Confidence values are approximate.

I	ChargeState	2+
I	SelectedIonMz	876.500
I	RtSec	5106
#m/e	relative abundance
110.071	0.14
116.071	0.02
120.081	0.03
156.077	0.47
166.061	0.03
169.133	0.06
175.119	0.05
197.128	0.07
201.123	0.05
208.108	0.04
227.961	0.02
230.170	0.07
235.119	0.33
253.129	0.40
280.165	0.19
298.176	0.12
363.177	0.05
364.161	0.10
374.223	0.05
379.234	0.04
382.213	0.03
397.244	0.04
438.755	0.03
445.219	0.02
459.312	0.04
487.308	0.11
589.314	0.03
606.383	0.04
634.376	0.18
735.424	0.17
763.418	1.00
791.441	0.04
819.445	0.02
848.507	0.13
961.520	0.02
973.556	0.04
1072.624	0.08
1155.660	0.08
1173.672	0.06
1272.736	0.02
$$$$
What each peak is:
156.08,y1
253.13,y2
438.76,y8²⁺
374.22,b2
487.31,b3
634.38,b4
763.42,b5
973.56,b7
1072.62,b8
1173.67,b9
1272.74,b10
235.12,y2-H2O
363.18,y3-H2O
364.16,y3-NH3
1155.66,b9-H2O
459.31,a3
606.38,a4
735.42,a5
169.13,int PV-CO
197.13,int PV
201.12,int SL
280.17,int PVT-H2O
298.18,int PVT
397.24,int PVTV
110.07,immonium H
120.08,immonium F
230.17,whole tag
Best match: (tmt)-GSLFEIPVTVVQPH, probability 0.99
Formula: C79[13C]4H131N18[15N]O22 | Intensity explained: 89% | Bonds covered: 11 of 13 | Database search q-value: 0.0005 | Protein: Tripeptidyl-peptidase 2 (TppII, Q9V6K1) | Protein's organism: Drosophila melanogaster | Observed mass: 1750.985 Da | Order not shown by the fragments: G1-S2, V11-Q12

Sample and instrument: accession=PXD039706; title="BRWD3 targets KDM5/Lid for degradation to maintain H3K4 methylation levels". This sample is of Drosophila melanogaster origin. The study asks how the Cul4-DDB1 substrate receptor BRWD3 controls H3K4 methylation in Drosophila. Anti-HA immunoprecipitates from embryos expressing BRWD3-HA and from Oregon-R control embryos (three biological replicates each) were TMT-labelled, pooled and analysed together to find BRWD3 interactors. Recorded for this sample: material: embryos; time: 18-24 h after egg laying; extract: anti-HA immunoprecipitation; mixed conditions: BRWD3-HA IP and Oregon-R control IP, 3 replicates each. Enzyme: trypsin. Instrument = Orbitrap Fusion; fragmentation = HCD.